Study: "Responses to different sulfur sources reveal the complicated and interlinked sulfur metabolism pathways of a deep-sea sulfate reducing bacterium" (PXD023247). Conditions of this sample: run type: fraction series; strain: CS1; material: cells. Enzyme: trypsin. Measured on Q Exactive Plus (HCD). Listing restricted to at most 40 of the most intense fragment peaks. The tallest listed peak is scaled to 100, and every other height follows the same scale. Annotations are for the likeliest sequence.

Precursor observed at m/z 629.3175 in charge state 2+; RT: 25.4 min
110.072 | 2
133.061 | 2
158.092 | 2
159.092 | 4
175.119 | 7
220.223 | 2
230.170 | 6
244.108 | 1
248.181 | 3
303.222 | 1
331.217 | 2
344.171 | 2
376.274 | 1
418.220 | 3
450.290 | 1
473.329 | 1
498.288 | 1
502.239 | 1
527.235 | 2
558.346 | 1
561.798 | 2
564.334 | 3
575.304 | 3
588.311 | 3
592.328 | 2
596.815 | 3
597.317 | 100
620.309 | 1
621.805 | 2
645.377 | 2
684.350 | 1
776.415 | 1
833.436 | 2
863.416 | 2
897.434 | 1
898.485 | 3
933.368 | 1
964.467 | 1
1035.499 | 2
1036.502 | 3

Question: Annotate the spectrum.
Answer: 175.119 y1 +R; 418.220 y3 +GW; 331.217 b1 +[+229.1629]-T; 592.328 b3 +FN; 897.434 b6 +M[+15.9949]TG; 158.092 y1-17; 344.171 y2-17; 502.239 y4-17; 863.416 y7-64; 575.304 b3-17; 776.415 b5-64; 833.436 b6-64; 303.222 a1; 450.290 a2; 564.334 a3; 597.317 parent-64^2; 620.309 parent-18^2; 159.092 immonium W; 230.170 cleaved tag

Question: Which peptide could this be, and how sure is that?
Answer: [+229.1629]-TFNM[+15.9949]TGWR 99%